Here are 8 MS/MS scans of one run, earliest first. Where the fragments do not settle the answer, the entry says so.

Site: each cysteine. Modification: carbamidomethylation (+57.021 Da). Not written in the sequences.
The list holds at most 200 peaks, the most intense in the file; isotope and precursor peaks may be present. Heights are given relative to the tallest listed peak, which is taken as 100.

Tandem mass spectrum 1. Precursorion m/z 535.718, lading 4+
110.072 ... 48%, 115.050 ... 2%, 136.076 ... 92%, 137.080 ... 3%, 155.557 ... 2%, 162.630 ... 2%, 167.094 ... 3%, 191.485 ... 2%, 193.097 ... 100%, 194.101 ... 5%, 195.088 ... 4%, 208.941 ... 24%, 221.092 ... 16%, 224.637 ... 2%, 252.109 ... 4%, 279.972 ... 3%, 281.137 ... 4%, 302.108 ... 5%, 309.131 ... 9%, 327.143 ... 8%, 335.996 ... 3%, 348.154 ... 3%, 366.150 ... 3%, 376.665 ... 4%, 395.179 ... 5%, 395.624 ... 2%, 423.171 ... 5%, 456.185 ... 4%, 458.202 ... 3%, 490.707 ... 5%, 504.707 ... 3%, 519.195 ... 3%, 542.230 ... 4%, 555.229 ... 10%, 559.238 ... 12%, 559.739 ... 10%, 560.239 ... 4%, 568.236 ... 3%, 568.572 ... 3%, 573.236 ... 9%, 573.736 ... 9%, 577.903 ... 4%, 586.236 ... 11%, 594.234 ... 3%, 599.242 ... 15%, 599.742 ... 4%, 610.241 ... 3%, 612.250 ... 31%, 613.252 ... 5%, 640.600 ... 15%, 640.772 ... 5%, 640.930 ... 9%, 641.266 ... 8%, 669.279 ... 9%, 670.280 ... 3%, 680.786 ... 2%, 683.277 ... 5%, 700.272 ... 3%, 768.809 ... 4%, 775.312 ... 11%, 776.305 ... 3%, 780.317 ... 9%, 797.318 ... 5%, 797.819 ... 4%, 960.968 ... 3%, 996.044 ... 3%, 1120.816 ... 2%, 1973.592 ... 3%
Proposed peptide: GHVEMDQDGNNGGMSPYM[Oxidation]GK
Certainty: tentative
Not ruled out: GHVEMDQDGNNGGM[Oxidation]SPYMGK [tentative]
Positional isomers that this scan does not fully resolve.
Organism: Arabidopsis thaliana
Ion assignments, assuming the first:
586.236	y(11)^2
195.088	b(2)
669.279	b(6)
797.318	b(7)
599.242	b(11)^2
167.094	a(2)
348.154	internal-SPY
110.072	H immonium
136.076	Y immonium
137.080	Y immonium 13C
599.742	b(11)^2 13C
670.280	b(6) 13C

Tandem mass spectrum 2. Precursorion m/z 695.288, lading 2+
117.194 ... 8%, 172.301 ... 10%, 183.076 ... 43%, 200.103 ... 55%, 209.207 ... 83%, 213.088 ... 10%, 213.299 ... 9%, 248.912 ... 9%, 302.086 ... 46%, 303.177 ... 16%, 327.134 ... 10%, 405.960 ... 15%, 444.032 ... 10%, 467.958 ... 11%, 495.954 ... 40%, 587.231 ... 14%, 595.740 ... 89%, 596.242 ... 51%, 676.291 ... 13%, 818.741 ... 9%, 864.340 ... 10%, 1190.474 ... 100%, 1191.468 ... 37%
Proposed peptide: AQPDNGMDEEQR
Certainty: fairly confident
Order not fixed by the main ion series: A1-Q2, P3-M7, D8-E10, Q11-R12
Ion assignments:
303.177	y(2)
676.291	y(5)
1190.474	y(10)
595.740	y(10)^2
200.103	b(2)
587.231	y(10)-NH3^2
183.076	b(2)-NH3
213.088	internal-PD
596.242	y(10)^2 13C
1191.468	y(10) 13C

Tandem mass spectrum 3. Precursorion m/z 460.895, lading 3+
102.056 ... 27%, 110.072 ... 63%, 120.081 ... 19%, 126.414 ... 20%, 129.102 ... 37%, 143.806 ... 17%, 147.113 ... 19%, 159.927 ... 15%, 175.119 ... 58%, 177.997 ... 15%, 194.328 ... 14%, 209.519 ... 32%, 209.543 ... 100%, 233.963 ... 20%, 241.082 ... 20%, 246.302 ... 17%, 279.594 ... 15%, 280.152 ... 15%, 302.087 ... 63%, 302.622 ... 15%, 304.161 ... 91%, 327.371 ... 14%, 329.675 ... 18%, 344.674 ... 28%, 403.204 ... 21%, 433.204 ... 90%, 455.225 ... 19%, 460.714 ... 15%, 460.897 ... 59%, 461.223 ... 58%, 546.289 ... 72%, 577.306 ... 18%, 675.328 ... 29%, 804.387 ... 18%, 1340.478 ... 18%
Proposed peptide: ERYKEELEER
Certainty: confident
Order not fixed by the main ion series: E1-K4
Ion assignments:
175.119	y(1)
304.161	y(2)
433.204	y(3)
546.289	y(4)
675.328	y(5)
577.306	b(4)
280.152	b(4)-H2O^2
344.674	b(5)-H2O^2
102.056	a(1)
455.225	precursor-NH3^3
460.897	precursor^3

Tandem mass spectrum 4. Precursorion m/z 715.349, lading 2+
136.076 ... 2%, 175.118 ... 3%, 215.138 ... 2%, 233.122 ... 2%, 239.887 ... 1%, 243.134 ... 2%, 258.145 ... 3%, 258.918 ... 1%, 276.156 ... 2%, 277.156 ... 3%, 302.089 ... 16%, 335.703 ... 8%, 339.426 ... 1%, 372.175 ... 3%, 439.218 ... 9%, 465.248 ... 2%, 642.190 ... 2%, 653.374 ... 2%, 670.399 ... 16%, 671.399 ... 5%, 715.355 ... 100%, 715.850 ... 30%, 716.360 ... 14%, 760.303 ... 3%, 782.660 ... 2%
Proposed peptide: LEEESGDPELRR
Certainty: fairly confident
Order not fixed by the main ion series: L1-E2, S5-D7, P8-R11
Ion assignments:
175.118	y(1)
670.399	y(5)
465.248	y(8)^2
243.134	b(2)
372.175	b(3)
760.303	b(7)
653.374	y(5)-NH3
215.138	a(2)
715.355	precursor^2
671.399	y(5) 13C
715.850	precursor^2 13C

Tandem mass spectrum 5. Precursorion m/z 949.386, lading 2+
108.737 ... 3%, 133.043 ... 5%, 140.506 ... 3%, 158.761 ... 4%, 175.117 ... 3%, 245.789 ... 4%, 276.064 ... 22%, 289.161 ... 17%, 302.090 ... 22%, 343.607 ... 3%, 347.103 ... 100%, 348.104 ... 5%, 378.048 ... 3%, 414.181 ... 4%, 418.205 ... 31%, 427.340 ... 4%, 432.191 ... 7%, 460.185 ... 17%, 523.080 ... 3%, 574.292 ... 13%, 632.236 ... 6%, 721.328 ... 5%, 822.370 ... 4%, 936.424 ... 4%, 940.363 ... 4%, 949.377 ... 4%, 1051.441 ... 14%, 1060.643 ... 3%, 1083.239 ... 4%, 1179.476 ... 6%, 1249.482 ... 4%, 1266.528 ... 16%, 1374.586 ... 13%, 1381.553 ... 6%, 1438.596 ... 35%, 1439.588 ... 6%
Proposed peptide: CDALGDSQDNTM[Oxidation]GVENR
Certainty: confident
Order not fixed by the main ion series: C1-D2, S7-Q8, G13-V14
Ion assignments:
175.117	y(1)
289.161	y(2)
418.205	y(3)
574.292	y(5)
721.328	y(6)
822.370	y(7)
936.424	y(8)
1051.441	y(9)
1266.528	y(11)
1381.553	y(12)
1438.596	y(13)
276.064	b(2)
347.103	b(3)
460.185	b(4)
632.236	b(6)
1374.586	y(13)-CH4SO
133.043	a(1)
432.191	a(4)
940.363	precursor-H2O^2
348.104	b(3) 13C
1439.588	y(13) 13C

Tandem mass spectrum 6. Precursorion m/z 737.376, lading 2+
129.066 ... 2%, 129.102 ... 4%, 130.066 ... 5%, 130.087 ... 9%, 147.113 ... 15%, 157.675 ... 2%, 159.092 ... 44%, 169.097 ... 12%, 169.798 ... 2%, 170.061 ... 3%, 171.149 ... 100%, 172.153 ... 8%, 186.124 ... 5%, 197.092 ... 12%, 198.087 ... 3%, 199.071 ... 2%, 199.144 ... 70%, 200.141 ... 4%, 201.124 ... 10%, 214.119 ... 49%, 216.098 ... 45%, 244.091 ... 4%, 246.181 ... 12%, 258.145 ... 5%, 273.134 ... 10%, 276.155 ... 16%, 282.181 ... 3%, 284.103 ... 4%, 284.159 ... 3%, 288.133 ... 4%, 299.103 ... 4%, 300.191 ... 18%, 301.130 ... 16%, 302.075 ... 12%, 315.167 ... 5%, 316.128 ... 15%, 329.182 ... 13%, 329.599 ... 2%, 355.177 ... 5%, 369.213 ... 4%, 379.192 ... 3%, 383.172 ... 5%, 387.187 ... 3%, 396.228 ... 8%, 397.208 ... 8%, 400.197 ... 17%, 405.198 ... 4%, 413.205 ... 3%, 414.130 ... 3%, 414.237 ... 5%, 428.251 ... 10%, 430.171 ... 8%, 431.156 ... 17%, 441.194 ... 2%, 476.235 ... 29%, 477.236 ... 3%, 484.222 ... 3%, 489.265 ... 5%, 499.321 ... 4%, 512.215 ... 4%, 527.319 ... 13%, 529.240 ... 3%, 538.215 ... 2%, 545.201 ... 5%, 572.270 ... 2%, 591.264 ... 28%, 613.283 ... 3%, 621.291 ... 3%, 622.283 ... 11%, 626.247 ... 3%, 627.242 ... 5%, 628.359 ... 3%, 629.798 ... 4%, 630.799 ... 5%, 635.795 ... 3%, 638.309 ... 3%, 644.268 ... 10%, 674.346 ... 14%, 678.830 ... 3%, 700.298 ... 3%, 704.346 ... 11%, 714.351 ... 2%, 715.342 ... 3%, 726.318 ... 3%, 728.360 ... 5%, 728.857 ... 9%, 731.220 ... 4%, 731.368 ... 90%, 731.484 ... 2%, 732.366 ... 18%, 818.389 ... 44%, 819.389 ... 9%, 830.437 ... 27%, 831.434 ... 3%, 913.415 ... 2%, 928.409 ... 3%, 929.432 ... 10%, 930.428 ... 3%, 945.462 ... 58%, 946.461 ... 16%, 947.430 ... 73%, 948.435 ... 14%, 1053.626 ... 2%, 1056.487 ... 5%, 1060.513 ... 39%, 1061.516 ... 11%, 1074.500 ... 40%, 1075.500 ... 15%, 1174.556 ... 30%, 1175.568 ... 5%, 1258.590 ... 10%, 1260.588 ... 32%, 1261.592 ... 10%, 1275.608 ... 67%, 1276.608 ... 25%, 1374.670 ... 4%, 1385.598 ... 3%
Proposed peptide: VVTNLENLDAEEK
Certainty: confident
Order not fixed by the main ion series: none
Ion assignments:
147.113	y(1)
276.155	y(2)
405.198	y(3)
476.235	y(4)
591.264	y(5)
704.346	y(6)
818.389	y(7)
947.430	y(8)
1060.513	y(9)
1174.556	y(10)
1275.608	y(11)
638.309	y(11)^2
1374.670	y(12)
199.144	b(2)
300.191	b(3)
414.237	b(4)
527.319	b(5)
129.102	y(1)-H2O
130.087	y(1)-NH3
258.145	y(2)-H2O
387.187	y(3)-H2O
1258.590	y(11)-NH3
629.798	y(11)-NH3^2
678.830	y(12)-H2O^2
282.181	b(3)-H2O
396.228	b(4)-H2O
397.208	b(4)-NH3
171.149	a(2)
499.321	a(5)
728.857	precursor-NH3^2
198.087	internal-TN-H2O
201.124	internal-VT
216.098	internal-TN
244.091	internal-EN
315.167	internal-VTN
329.182	internal-TNL
428.251	internal-VTNL
172.153	a(2) 13C
477.236	y(4) 13C
819.389	y(7) 13C
948.435	y(8) 13C
1061.516	y(9) 13C
1175.568	y(10) 13C
1276.608	y(11) 13C

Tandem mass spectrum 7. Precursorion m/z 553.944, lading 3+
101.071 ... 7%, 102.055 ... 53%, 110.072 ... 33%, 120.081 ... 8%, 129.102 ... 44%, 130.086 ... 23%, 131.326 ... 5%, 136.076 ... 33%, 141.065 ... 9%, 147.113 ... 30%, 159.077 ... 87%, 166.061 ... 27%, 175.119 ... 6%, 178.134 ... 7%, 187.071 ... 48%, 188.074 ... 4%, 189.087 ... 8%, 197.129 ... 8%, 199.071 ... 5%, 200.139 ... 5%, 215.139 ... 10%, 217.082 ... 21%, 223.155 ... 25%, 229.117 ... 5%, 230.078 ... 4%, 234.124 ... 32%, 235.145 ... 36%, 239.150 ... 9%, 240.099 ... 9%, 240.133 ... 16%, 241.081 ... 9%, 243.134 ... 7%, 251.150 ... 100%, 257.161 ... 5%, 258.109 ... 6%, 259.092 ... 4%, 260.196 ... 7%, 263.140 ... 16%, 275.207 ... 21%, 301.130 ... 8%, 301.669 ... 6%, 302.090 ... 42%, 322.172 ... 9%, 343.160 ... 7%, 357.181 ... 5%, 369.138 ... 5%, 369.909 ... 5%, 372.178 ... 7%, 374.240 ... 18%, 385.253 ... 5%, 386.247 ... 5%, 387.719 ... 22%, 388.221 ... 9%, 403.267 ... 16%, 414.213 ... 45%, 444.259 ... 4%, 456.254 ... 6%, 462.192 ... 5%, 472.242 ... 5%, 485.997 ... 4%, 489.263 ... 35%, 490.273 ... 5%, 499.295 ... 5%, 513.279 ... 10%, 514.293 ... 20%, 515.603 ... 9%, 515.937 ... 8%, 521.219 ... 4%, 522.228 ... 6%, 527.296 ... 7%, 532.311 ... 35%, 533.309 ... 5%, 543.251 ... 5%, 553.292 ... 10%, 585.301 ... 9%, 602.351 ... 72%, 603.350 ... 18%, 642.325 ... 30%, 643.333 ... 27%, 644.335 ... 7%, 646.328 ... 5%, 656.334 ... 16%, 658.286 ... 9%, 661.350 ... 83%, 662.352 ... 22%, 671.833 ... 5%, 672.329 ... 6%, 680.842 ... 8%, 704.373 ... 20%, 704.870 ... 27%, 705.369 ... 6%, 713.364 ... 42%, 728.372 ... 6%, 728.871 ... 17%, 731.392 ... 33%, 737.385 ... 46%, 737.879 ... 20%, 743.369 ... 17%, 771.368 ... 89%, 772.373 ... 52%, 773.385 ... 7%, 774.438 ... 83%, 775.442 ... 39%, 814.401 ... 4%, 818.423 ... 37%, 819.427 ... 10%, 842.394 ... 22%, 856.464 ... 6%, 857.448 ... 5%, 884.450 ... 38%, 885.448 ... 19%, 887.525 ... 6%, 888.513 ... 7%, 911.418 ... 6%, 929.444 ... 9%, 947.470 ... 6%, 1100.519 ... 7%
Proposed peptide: DALREQESELDNLK
Certainty: confident
Order not fixed by the main ion series: none
Ion assignments:
147.113	y(1)
260.196	y(2)
374.240	y(3)
489.263	y(4)
602.351	y(5)
731.392	y(6)
818.423	y(7)
947.470	y(8)
680.842	y(11)^2
737.385	y(12)^2
515.603	y(13)^3
187.071	b(2)
456.254	b(4)
585.301	b(5)
713.364	b(6)
357.181	b(6)^2
842.394	b(7)
929.444	b(8)
129.102	y(1)-H2O
130.086	y(1)-NH3
472.242	y(4)-NH3
671.833	y(11)-H2O^2
672.329	y(11)-NH3^2
728.372	y(12)-H2O^2
728.871	y(12)-NH3^2
911.418	b(8)-H2O
521.219	b(9)-NH3^2
159.077	a(2)
814.401	a(7)
343.160	internal-LDN
527.296	internal-LREQ
543.251	internal-REQE
101.071	Q immonium
102.055	E immonium
188.074	b(2) 13C
515.937	y(13)^3 13C
603.350	y(5) 13C
819.427	y(7) 13C
Probable second peptide in the scan: LHYVEEILEEQKK (3+), giving b(2) 251.150, y(2) 275.207, y(3) 403.267, b(3) 414.213, b(4) 513.279, y(4) 532.311, b(5) 642.325, y(5) 661.350, b(6) 771.368, y(6) 774.438, b(7) 884.450, y(7) 887.525

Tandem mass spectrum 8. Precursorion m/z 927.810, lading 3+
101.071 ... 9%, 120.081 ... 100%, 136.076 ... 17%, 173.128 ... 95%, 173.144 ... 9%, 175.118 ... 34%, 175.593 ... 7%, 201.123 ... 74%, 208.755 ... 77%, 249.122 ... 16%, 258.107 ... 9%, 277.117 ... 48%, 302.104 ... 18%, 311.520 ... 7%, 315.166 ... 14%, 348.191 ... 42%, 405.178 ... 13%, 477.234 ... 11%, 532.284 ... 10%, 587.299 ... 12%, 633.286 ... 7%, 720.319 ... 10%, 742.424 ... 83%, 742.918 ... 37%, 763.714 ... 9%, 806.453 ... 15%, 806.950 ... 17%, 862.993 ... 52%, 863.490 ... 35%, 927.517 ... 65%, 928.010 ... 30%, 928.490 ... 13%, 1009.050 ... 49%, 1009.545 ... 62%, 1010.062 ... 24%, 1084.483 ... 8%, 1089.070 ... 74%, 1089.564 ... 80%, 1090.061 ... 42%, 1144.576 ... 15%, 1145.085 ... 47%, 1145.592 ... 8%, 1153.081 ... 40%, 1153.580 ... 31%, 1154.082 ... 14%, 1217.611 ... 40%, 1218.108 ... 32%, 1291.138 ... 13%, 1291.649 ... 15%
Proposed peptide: SLFEQCYELQPTFQLLLQRPDR
Certainty: fairly confident
Order not fixed by the main ion series: S1-L2, Y7-E8, P11-D21
Ion assignments:
175.118	y(1)
742.424	y(12)^2
806.453	y(13)^2
862.993	y(14)^2
1009.050	y(16)^2
1089.070	y(17)^2
1153.081	y(18)^2
1217.611	y(19)^2
1291.138	y(20)^2
201.123	b(2)
348.191	b(3)
477.234	b(4)
1144.576	y(18)-NH3^2
173.128	a(2)
249.122	internal-TF
258.107	internal-EQ
277.117	internal-FE
405.178	internal-FEQ
101.071	Q immonium
120.081	F immonium
136.076	Y immonium
806.950	y(13)^2 13C
863.490	y(14)^2 13C
1009.545	y(16)^2 13C
1089.564	y(17)^2 13C
1090.061	y(17)^2 13C2
1153.580	y(18)^2 13C
1154.082	y(18)^2 13C2
1218.108	y(19)^2 13C
1291.649	y(20)^2 13C

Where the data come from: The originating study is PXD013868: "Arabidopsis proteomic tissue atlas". Sample species: Arabidopsis thaliana. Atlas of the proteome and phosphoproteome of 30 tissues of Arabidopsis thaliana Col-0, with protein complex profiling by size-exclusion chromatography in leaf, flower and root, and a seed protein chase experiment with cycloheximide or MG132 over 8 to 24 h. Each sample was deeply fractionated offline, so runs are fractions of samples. Cleaved with trypsin. Fragmentation by HCD; spectra measured on Q Exactive HF.